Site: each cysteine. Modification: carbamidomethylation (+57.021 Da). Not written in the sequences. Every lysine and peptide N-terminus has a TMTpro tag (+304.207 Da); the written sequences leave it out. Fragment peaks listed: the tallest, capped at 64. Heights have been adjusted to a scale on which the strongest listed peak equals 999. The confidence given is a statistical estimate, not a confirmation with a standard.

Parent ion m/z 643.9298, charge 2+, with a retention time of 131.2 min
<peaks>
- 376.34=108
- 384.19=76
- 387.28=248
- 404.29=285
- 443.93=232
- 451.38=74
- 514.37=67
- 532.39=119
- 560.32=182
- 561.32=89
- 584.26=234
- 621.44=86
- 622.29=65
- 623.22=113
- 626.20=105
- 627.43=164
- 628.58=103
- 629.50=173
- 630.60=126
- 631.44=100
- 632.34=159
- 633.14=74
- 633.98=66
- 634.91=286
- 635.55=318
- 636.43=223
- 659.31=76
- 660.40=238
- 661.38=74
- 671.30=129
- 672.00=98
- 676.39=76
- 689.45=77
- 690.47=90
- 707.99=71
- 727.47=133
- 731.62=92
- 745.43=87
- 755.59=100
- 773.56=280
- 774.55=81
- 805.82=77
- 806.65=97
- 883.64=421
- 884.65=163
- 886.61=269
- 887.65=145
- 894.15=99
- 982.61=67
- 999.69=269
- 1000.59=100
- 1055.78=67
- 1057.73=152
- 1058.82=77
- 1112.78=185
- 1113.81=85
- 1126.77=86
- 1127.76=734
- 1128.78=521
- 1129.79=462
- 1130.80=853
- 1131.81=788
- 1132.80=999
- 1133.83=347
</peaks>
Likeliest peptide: VQQILLLR
Conf.: 99%
Molecular formula: C53[13C]7H108N14[15N]2O14
Precursor mass error: +3.4 ppm
Matched intensity: 28%
Organism: Homo sapiens
Observed mass: 1285.845 Da
Labelled peaks:
<peaks>
- 376.34=108 = a(1)
- 384.19=76 = n/a
- 387.28=248 = n/a
- 404.29=285 = b(1)
- 443.93=232 = n/a
- 451.38=74 = n/a
- 514.37=67 = n/a
- 532.39=119 = b(2)
- 560.32=182 = n/a
- 561.32=89 = n/a
- 584.26=234 = n/a
- 621.44=86 = n/a
- 622.29=65 = n/a
- 623.22=113 = n/a
- 626.20=105 = n/a
- 627.43=164 = y(5)
- 628.58=103 = n/a
- 629.50=173 = n/a
- 630.60=126 = n/a
- 631.44=100 = n/a
- 632.34=159 = a(3)
- 633.14=74 = n/a
- 633.98=66 = n/a
- 634.91=286 = parent-H2O(2+)
- 635.55=318 = n/a
- 636.43=223 = n/a
- 659.31=76 = n/a
- 660.40=238 = b(3)
- 661.38=74 = b(3)+i
- 671.30=129 = n/a
- 672.00=98 = n/a
- 676.39=76 = n/a
- 689.45=77 = n/a
- 690.47=90 = n/a
- 707.99=71 = n/a
- 727.47=133 = n/a
- 731.62=92 = n/a
- 745.43=87 = n/a
- 755.59=100 = y(6)
- 773.56=280 = b(4)
- 774.55=81 = b(4)+i
- 805.82=77 = n/a
- 806.65=97 = n/a
- 883.64=421 = y(7)
- 884.65=163 = y(7)+i
- 886.61=269 = b(5)
- 887.65=145 = b(5)+i
- 894.15=99 = n/a
- 982.61=67 = b(6)-NH3
- 999.69=269 = b(6)
- 1000.59=100 = b(6)+i
- 1055.78=67 = n/a
- 1057.73=152 = n/a
- 1058.82=77 = n/a
- 1112.78=185 = b(7)
- 1113.81=85 = b(7)+i
- 1126.77=86 = n/a
- 1127.76=734 = n/a
- 1128.78=521 = n/a
- 1129.79=462 = n/a
- 1130.80=853 = n/a
- 1131.81=788 = n/a
- 1132.80=999 = n/a
- 1133.83=347 = n/a
</peaks>

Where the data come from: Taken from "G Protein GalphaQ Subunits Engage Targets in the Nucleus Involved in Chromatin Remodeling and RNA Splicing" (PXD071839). Species: Homo sapiens. Sample conditions: strain: HEK293A; material: cells; extract: streptavidin pulldown of biotinylated proteins; multiplexed conditions: Galphaq(Q209L)-TurboID, Galphaq(wild type)-TurboID, TurboID-CaaX control. Digest: trypsin. Recorded with CID fragmentation (instrument: Orbitrap Fusion). Low-resolution MS/MS; allow 0.5 m/z on fragment masses.